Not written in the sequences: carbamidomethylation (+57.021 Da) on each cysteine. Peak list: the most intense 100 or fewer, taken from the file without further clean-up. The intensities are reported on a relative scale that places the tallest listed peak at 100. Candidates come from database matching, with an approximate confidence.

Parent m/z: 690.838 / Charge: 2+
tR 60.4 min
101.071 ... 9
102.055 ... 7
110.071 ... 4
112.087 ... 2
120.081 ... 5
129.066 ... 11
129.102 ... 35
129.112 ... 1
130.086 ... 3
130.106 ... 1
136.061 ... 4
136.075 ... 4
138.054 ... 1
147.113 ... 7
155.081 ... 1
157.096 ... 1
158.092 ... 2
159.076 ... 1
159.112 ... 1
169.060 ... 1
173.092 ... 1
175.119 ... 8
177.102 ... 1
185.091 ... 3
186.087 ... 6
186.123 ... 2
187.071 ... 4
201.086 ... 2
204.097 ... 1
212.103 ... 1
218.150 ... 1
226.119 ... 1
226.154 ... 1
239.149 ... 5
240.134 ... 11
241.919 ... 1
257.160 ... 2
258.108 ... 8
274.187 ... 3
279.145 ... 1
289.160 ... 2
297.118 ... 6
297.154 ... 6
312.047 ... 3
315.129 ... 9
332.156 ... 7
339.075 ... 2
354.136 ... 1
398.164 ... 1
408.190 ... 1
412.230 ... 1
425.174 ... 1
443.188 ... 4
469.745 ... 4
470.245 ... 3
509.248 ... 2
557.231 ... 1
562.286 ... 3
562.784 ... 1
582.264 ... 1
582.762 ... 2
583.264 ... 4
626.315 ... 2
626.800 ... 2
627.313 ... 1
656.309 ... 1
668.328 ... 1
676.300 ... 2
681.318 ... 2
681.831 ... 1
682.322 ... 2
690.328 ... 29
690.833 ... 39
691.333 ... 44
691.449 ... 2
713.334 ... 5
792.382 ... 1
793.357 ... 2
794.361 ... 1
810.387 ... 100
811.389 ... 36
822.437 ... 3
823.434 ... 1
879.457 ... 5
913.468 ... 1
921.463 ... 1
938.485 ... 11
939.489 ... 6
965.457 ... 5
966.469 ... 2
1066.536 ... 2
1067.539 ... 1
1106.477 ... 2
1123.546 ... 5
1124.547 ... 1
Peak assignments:
* 810.387 = y8
* 691.333 = parent(2+) isotope
* 690.833 = parent(2+)
* 811.389 = y8 isotope
* 129.066 = b2
* 938.485 = y9
* 101.071 = a2
* 315.129 = b4
* 175.119 = y1
* 258.108 = b3
* 102.055 = imm E
* 297.118 = b4-H2O
* 186.087 = internal GQ
* 939.489 = y9 isotope
* 1123.546 = y11
* 713.334 = y7
* 120.081 = imm F
* 187.071 = internal EG
* 469.745 = y9(2+)
* 136.075 = imm Y
* 443.188 = b5
* 562.286 = y11(2+)
* 470.245 = y9(2+) isotope
* 1066.536 = y10
* 257.160 = internal QK
* 112.087 = imm R-NH3
* 289.160 = y3
* 509.248 = y5
* 201.086 = internal AE
* 626.800 = y12(2+)
* 793.357 = y8-NH3
* 158.092 = y1-NH3
* 656.309 = y6
* 1124.547 = y11 isotope
* 159.076 = internal EG-CO
* 668.328 = b7
* 169.060 = internal EG-H2O
* 921.463 = y9-NH3
* 425.174 = b5-H2O
* 562.784 = y11(2+) isotope
* 681.831 = parent-H2O(2+)
* 794.361 = y8-NH3 isotope
* 1067.539 = y10 isotope
* 129.112 = imm R
* 226.154 = internal KP
* 155.081 = internal PG
* 173.092 = internal AE-CO
Rank 1: GAEGQKPGFGYGGR
Conf.: 99%
Calculated mass: 1379.6582 Da
Share of listed intensity explained: 67%
Cleavages seen: 10 of 13
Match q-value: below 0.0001
Precursor neutral mass: 1379.661 Da
Order taken from the database: G1-A2, G10-Y11

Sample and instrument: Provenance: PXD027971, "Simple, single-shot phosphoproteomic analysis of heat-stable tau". The study covers Macaca mulatta and Rattus norvegicus. Enzyme used for proteolysis: trypsin. MS/MS acquired on Q Exactive.